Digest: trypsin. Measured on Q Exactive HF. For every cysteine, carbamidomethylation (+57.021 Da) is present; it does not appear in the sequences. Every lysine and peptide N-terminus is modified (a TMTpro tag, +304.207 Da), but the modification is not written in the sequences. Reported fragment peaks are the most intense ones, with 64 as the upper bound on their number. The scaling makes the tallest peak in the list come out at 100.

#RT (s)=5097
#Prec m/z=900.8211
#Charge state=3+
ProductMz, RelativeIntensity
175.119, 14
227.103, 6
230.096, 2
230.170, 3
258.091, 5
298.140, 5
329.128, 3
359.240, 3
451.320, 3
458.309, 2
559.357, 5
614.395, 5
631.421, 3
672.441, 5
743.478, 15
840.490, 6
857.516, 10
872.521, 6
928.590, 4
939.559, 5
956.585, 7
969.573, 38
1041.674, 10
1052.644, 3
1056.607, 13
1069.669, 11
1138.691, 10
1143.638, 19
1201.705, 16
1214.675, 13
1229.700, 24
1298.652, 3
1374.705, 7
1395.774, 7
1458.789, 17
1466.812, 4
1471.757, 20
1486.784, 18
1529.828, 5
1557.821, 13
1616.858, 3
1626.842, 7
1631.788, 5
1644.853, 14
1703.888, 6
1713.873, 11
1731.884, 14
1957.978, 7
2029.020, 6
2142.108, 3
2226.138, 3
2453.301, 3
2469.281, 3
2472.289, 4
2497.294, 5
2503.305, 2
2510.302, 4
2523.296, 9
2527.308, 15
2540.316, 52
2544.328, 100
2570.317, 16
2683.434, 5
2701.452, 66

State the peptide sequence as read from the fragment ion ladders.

At charge 3+, a precursor m/z of 900.8211 gives a neutral mass of 2699.441 Da.

Beginning at water plus a proton (19.018), read the y ions from the C-terminus:
y1 175.119: +156.101 = R
y3 359.240: +184.121 = a gap, perhaps A + L/I
y4 458.309: +99.069 = V
y5 559.357: +101.048 = T
y6 672.441: +113.084 = L/I
y7 743.478: +71.037 = A
y8 872.521: +129.043 = E
y9 969.573: +97.052 = P
y10 1056.607: +87.034 = S
y11 1143.638: +87.031 = S
y12 1214.675: +71.037 = A
y13 1374.705: +160.030 = C(+57.02)
y14 1471.757: +97.052 = P
y15 1631.788: +160.031 = C(+57.02)
y? 2226.138: +594.350 = an unresolved gap
Taking the last y ion from MH+ leaves 474.31 = a gap, perhaps A + V, or G + L/I, after taking off the terminal +304.21

b series, read from the N-terminus, starting from a proton (1.007):
b? 631.421: +630.414 = an unresolved gap
b? 857.516: +226.095 = a gap, perhaps E + P
b? 956.585: +99.069 = V
b? 1069.669: +113.084 = L/I
b? 1229.700: +160.031 = C(+57.02)
b? 1486.784: +257.084 = a gap, perhaps C(+57.02) + P, or E + Q
b? 1557.821: +71.037 = A
b? 1644.853: +87.032 = S
b? 1731.884: +87.031 = S
b? 1957.978: +226.094 = a gap, perhaps E + P
b? 2029.020: +71.042 = A
b? 2142.108: +113.088 = L/I

Joining the ladders at b 631.421 and y 2226.138: 156.10 = R

Putting the steps together: [474.31 Da]R[226.095 Da]VLCPCASSPEALTV[184.121 Da]R. This is not a full sequence. Mass does not tell L from I, so L stands for either.

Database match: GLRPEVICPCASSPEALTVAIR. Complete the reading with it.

The gap of 474.31 is (+304.21)-GL, calculated 474.313.
The gap of 226.095 is PE, calculated 226.095.
The gap of 184.121 is AI, calculated 184.121.
Total: 2699.442 Da calculated, 2699.441 Da from the precursor.

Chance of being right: 99%
What each peak is: y1 175.119, y3 359.240, y4 458.309, y5 559.357, y6 672.441, y7 743.478, y8 872.521, y9 969.573, y10 1056.607, y11 1143.638, y12 1214.675, y13 1374.705, y14 1471.757, y15 1631.788, y20 2226.138, b3 631.421, b5 857.516, b6 956.585, b7 1069.669, b8 1229.700, b10 1486.784, b11 1557.821, b12 1644.853, b13 1731.884, b15 1957.978, b16 2029.020, b17 2142.108, b3-17 614.395, b5-17 840.490, b6-17 939.559, b7-17 1052.644, b12-18 1626.842, b13-18 1713.873, a6 928.590, a7 1041.674, a8 1201.705, a10 1458.789, a11 1529.828, a12 1616.858, a13 1703.888, internal-PE 227.103, internal-CP-28 230.096, internal-CP 258.091, internal-PEA 298.140, internal-PCA 329.128